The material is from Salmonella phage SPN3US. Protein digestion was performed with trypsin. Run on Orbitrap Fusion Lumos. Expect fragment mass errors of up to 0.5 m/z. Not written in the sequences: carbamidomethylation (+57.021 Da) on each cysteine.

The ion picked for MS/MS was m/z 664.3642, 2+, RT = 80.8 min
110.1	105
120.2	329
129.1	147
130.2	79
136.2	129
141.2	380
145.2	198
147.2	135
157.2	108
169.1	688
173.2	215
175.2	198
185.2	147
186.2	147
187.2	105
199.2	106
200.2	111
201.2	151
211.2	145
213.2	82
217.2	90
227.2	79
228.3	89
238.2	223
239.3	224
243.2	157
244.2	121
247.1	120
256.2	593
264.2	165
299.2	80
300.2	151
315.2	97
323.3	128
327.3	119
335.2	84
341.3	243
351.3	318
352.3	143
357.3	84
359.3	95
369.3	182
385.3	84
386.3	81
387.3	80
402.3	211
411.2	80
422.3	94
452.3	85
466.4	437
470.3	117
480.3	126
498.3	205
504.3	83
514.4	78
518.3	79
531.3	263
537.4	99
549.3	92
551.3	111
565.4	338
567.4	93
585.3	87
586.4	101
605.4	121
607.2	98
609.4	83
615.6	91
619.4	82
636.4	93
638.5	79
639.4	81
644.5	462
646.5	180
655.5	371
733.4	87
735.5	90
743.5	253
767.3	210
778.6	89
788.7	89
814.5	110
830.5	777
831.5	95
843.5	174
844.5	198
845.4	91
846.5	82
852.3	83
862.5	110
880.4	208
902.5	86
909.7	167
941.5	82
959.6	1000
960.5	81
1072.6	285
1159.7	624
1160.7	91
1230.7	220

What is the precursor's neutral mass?
1326.714 Da = 2 × (m/z − 1.00728).

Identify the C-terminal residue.
That is arginine (R).

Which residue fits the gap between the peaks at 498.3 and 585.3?
The spacing of 87.0 matches serine (S), whose residue mass is 87.0.

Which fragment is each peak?
175.2	y1+ +R
402.3	y3+ +NI
531.3	y4+ +E
644.5	y5+ +L
743.5	y6+ +V
830.5	y7+ +S
959.6	y8+ +E
1072.6	y9+ +I
1159.7	y10+ +S
1230.7	y11+ +A
169.1	b2+ +PA
256.2	b3+ +S
369.3	b4+ +I
498.3	b5+ +E
585.3	b6+ +S
385.3	y3-NH3+
514.4	y4-NH3+
941.5	y8-H2O+
238.2	b3-H2O+
351.3	b4-H2O+
480.3	b5-H2O+
567.4	b6-H2O+
141.2	a2+
341.3	a4+
470.3	a5+
655.5	prec-H2O++
831.5	y7+ isotope
960.5	y8+ isotope
1160.7	y10+ isotope

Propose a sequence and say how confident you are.
PASIESVLENIR (very strong, 99%)

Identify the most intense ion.
The peak at m/z 959.6 is assigned to y8+, which represents the last 8 residues (ESVLENIR), charge 1+.

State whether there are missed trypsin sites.
Missed sites: 0.

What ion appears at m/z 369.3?
m/z 369.3: b4+, the first 4 residues (PASI), charge 1+.